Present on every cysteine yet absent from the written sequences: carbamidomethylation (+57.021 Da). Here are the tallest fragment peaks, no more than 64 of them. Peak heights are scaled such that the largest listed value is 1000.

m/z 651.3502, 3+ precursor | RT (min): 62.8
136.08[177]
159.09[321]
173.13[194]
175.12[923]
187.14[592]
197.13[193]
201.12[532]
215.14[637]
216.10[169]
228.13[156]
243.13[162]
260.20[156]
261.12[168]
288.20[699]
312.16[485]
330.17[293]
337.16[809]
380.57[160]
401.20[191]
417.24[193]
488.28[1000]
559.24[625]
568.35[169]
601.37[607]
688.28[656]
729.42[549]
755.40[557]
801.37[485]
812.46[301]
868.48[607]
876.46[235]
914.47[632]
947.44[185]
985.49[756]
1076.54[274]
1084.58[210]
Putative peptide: KAQIEANIVALLEHCSR [0.99]
Modified residues: only the fixed ones
Precursor mass error: -1.1 ppm
Intensity explained: 36%
Bond coverage: 8 of 16
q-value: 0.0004
Protein: Intraflagellar transport protein 74 homolog (IFT74, Q96LB3)
Species: Homo sapiens
Measured neutral mass: 1951.029 Da
Order taken from the database: K1-N7, H14-S16
Assigned peaks: 175.12 is y1 | 559.24 is y4 | 688.28 is y5 | 801.37 is y6 | 914.47 is y7 | 985.49 is y8 | 1084.58 is y9 | 755.40 is b7 | 868.48 is b8
Likely also present: LTDLASQM[Oxidation]AEM[Oxidation]QLAELR (3+, m/z 651.32): 215.14 is b2 | 288.20 is y2 | 330.17 is b3 | 417.24 is y3 | 488.28 is y4 | 601.37 is y5 | 729.42 is y6 | 876.46 is y7 | 1076.54 is y9

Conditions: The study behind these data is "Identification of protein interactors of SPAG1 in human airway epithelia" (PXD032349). Organism of origin: Homo sapiens. The peptides come from proteins digested with trypsin. Instrument used: Q Exactive HF. Fragmentation used: HCD.